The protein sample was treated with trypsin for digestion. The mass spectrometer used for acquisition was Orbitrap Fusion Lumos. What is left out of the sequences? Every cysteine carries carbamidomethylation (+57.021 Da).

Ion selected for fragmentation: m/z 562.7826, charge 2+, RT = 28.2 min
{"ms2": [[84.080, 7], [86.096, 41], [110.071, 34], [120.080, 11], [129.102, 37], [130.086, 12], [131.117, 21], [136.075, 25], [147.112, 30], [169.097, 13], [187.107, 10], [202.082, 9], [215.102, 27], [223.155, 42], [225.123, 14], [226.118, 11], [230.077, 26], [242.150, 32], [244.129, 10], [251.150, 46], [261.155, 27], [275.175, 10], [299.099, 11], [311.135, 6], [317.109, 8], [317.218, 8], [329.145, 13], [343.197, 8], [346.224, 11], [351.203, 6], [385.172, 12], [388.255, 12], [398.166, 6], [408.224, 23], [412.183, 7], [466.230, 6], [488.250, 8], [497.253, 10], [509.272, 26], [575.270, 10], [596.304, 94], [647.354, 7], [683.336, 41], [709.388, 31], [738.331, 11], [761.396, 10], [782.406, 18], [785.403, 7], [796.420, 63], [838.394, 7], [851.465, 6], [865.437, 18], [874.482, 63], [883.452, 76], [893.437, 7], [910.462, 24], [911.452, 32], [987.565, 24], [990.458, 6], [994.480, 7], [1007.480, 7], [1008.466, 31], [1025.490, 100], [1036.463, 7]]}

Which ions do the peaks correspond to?
147.112 y1; 261.155 y2; 408.224 y3; 509.272 y4; 596.304 y5; 709.388 y6; 796.420 y7; 910.462 y8; 1025.490 y9; 215.102 b2; 329.145 b3; 129.102 y1-H2O; 130.086 y1-NH3; 244.129 y2-NH3; 893.437 y8-NH3; 1007.480 y9-H2O; 1008.466 y9-NH3; 311.135 b3-H2O; 398.166 b4-H2O; 187.107 a2; 202.082 internal NS; 230.077 internal DN; 299.099 internal DNS-H2O; 317.109 internal DNS; 84.080 immonium K-NH3; 86.096 immonium L/I; 120.080 immonium F

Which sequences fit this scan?
1) VDNSLSTFNK | 99%
Further peaks fit a co-eluting peptide: HLLNMQAGLK/2 at m/z 562.82, with 251.150 b2; 317.218 y3; 388.255 y4; 647.354 y6; 761.396 y7; 865.437 b8; 874.482 y8; 987.565 y9